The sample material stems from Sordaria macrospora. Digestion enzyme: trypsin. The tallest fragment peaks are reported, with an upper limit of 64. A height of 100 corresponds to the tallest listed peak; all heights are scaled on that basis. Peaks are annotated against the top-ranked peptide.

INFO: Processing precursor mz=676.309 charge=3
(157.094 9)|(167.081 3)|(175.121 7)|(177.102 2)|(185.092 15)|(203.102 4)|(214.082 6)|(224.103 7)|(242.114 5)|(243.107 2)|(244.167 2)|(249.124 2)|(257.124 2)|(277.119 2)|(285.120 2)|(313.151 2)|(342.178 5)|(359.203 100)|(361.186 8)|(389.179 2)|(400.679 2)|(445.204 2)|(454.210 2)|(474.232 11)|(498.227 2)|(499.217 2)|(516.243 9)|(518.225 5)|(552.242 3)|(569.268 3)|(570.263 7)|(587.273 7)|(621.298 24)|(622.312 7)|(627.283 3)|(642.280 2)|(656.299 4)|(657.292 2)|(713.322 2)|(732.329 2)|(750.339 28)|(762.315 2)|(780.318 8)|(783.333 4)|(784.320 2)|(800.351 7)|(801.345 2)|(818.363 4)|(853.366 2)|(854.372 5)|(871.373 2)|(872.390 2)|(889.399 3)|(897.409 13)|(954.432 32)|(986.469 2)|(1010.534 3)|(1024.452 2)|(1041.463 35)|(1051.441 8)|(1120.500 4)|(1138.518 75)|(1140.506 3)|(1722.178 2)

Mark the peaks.
175.121 is y1 | 185.092 is b2-H2O | 203.102 is b2 | 224.103 is int PSG-H2O | 242.114 is int PSG | 243.107 is int QN | 249.124 is int FE-CO | 257.124 is int NAA | 277.119 is int FE | 313.151 is b3-H2O | 342.178 is y3-NH3 | 359.203 is y3 | 389.179 is int PSGF | 445.204 is b4 | 474.232 is y4 | 498.227 is b5-H2O | 499.217 is b5-NH3 | 516.243 is b5 | 518.225 is int PSGFE | 569.268 is b6-H2O | 587.273 is b6 | 621.298 is y5 | 656.299 is b7-H2O | 713.322 is b8-H2O | 732.329 is y6-H2O | 750.339 is y6 | 800.351 is b9-H2O | 801.345 is b9-NH3 | 818.363 is b9 | 889.399 is b10 | 897.409 is y7 | 954.432 is y8 | 1041.463 is y9 | 1120.500 is y10-H2O | 1138.518 is y10

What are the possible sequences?
1. TTQNAASGSAPSGFEFDPSR [99%]

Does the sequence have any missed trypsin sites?
Zero missed sites.

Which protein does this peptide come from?
Bystin (SMACR_00898, A0A8S8ZPX3), residues 73 to 92.

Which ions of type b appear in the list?
b2, b4, b5, b6, b9 and b10.